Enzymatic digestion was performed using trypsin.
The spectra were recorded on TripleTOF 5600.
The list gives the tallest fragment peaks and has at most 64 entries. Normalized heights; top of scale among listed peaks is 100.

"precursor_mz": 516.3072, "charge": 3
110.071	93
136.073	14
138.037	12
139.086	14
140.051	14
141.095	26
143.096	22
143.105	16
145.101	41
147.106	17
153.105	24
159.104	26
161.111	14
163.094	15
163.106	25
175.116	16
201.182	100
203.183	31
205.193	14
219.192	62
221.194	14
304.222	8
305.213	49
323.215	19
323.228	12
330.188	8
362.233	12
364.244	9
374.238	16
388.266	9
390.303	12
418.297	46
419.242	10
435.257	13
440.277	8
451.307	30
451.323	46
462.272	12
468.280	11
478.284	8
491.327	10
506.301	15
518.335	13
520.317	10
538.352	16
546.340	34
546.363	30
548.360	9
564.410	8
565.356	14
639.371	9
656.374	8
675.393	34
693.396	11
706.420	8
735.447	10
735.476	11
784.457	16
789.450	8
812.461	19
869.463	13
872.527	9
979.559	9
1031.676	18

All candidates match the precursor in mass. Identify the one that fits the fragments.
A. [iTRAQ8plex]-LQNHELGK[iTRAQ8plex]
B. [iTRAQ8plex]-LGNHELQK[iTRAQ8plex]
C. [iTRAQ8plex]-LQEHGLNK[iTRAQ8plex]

Answer: C
Matched b and y ions: 3 for A, 2 for B and 9 for C.

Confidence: secure, 99%
Identified fragments: y1 = 451.323, y2 = 565.356, y4 = 735.476, y5 = 872.527, b1 = 418.297, b2 = 546.363, b3 = 675.393, b4 = 812.461, b5 = 869.463, a1 = 390.303, immonium H = 110.071, whole tag = 305.213